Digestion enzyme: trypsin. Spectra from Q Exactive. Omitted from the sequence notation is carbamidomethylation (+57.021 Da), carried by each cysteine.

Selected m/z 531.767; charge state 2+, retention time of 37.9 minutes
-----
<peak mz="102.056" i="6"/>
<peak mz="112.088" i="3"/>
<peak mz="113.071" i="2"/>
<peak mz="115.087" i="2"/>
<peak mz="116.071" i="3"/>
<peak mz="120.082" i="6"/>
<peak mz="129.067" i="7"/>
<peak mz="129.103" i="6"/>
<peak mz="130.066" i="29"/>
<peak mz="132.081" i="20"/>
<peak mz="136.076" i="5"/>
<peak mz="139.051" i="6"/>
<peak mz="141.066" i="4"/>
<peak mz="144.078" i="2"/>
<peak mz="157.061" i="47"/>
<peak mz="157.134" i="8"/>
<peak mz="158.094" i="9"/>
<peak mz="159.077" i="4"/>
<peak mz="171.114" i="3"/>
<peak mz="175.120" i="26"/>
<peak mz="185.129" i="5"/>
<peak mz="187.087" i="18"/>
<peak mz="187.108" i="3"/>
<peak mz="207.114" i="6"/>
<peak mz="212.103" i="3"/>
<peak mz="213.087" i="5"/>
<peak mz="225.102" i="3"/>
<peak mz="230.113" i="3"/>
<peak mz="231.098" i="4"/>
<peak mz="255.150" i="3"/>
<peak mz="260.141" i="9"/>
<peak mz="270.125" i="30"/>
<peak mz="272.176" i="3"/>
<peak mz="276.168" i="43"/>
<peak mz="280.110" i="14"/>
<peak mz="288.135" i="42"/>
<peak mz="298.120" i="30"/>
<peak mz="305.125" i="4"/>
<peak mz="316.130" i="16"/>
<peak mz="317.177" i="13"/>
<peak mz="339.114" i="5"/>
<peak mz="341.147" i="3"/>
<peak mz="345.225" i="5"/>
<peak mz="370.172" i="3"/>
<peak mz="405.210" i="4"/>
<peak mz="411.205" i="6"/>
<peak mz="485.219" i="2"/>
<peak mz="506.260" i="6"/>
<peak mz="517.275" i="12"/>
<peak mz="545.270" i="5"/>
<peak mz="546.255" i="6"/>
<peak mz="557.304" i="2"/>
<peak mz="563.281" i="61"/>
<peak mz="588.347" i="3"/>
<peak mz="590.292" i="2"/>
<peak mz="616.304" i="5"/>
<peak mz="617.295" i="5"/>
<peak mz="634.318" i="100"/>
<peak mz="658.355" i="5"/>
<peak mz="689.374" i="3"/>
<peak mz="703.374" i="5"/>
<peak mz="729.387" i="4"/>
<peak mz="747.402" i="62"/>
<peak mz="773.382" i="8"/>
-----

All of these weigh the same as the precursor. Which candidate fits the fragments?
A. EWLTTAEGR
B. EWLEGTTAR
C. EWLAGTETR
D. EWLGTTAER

C, which is EWLAGTETR.

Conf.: almost certain
Peak labels: 102.056 a1, 112.088 R-NH3 immonium, 129.067 internal AG, 141.066 internal GT-H2O, 157.134 internal LA-CO, 158.094 y1-NH3, 159.077 internal GT, 175.120 y1, 185.129 internal LA, 212.103 internal AGT-H2O, 213.087 internal TE-H2O, 230.113 internal AGT, 231.098 internal TE, 276.168 y2, 288.135 a2, 298.120 b2-H2O, 316.130 b2, 405.210 y3, 411.205 b3-H2O, 506.260 y4, 545.270 y5-H2O, 546.255 y5-NH3, 563.281 y5, 616.304 y6-H2O, 617.295 y6-NH3, 634.318 y6, 729.387 y7-H2O, 747.402 y7
Probably co-isolated: TWDTPDAVR, charge 2, m/z 530.76; its peaks: 345.225 y3, 557.304 y5, 658.355 y6, 773.382 y7